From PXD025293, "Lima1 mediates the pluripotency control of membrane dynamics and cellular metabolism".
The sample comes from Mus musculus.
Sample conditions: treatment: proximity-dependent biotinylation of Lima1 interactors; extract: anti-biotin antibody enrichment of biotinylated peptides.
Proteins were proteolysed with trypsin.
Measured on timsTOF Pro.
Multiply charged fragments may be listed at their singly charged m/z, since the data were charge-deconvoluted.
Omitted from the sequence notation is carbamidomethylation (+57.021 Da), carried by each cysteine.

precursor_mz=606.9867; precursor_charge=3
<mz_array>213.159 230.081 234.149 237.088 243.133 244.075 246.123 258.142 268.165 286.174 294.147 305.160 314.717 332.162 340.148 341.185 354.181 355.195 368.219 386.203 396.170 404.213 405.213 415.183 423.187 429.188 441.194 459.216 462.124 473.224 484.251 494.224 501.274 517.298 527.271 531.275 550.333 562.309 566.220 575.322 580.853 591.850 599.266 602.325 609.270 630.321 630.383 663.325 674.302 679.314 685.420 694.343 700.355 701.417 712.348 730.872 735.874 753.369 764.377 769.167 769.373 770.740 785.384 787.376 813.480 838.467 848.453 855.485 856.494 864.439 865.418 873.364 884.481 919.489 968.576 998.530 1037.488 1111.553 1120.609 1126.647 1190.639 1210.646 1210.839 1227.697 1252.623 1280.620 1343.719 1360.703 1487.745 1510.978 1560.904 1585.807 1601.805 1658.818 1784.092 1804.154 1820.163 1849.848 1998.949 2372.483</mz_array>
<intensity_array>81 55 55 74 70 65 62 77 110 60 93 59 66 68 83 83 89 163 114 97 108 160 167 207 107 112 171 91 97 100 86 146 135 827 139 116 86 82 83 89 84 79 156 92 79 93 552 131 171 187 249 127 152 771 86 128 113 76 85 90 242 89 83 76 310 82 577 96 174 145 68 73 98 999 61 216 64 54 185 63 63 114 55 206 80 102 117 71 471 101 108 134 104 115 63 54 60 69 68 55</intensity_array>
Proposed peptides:
1. GLEDITASIAM[Oxidation]AIIEQK: 0.99
Modified residues: oxidation on M11 | Elemental formula: C78H135N19O28S | Share of listed intensity explained: 38% | Bond coverage: 10 of 16 | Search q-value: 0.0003 | Source protein: Gem (Nuclear organelle) associated protein 4 (Gemin4, Q6P6L6) | Residues: 398-414 | Measured neutral mass: 1817.938 Da | Order taken from the database: G1-D4, I5-T6, E15-K17
Peaks accounted for:
y(2)-NH3 258.142
internal ITA-H2O 268.165
internal ITA 286.174
internal IAM[Oxidation] 332.162
y(3)-H2O 386.203
y(3) 404.213
b(4) 415.183
y(4) 517.298
y(5) 630.383
b(7) 700.355
y(6) 701.417
b(8)-H2O 769.373
b(8) 787.376
y(7) 848.453
y(8)-CH4SO 855.485
y(8) 919.489
y(9)-CH4SO 968.576
y(11)-CH4SO 1126.647
y(11) 1190.639
y(12)-CH4SO 1227.697